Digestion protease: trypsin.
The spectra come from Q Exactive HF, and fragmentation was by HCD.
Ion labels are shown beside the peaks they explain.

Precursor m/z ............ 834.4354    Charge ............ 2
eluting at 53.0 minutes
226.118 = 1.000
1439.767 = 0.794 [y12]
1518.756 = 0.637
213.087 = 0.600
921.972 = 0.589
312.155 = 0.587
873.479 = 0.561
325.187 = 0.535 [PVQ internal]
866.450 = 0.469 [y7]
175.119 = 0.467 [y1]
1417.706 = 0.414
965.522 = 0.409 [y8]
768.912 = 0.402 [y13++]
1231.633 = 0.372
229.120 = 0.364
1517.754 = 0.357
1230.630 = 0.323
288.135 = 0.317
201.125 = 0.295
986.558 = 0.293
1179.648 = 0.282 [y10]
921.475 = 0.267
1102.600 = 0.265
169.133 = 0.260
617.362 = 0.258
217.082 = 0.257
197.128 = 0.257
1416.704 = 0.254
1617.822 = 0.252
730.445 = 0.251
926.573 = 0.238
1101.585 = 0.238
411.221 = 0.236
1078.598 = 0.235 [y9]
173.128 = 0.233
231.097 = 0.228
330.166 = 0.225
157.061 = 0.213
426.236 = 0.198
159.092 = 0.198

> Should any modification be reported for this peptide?
No modifications to list.

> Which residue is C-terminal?
R, arginine.

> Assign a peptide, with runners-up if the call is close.
MPPYTIVYFPVQGR (prob. 99%)

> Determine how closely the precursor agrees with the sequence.
m/z (calc) = 834.4343; error = +1.3 ppm.